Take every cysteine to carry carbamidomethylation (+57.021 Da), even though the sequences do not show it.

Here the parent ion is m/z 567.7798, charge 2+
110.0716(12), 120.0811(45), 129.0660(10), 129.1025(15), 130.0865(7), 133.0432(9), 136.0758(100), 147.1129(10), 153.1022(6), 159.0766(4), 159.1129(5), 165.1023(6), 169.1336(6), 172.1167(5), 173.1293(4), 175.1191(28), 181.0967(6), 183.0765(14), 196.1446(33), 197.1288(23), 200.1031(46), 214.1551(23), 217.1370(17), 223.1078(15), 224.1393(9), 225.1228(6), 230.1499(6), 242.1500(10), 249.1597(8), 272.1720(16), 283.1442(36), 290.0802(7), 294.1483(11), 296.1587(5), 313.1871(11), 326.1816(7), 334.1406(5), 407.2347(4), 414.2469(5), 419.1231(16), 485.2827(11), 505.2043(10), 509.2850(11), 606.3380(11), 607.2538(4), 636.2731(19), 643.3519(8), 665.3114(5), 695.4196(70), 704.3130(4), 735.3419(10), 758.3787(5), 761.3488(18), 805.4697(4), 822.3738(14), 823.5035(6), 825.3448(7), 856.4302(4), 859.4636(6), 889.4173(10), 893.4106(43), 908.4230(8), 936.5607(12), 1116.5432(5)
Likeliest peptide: QIASVNW[Dioxidation]ER - good, 85%; alternatively something unlisted - speculative, 15%
Modifications: dioxidation on W7; Formula: C48H75N15O17; Intensity explained: 21%; Backbone bonds with an ion: 5 of 8; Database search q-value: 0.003
Annotation:
175.1191 → y1
636.2731 → y4
735.3419 → y5
822.3738 → y6
893.4106 → y7
242.1500 → b2
313.1871 → b3
505.2043 → y3-NH3
224.1393 → b2-H2O
225.1228 → b2-NH3
296.1587 → b3-NH3
214.1551 → a2

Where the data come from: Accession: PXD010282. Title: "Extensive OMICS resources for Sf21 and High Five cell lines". The study covers Spodoptera frugiperda and Trichoplusia ni. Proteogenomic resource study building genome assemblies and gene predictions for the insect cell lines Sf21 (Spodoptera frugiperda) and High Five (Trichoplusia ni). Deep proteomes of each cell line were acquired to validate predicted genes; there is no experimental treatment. Sample conditions: strain: Sf21; material: cells; extract: tryptic peptides, high pH reversed-phase prefractionated; method: MaxQuant Andromeda peak list, HCD FTMS. Digest: trypsin. Note that fragments of known charge are reported as if singly charged.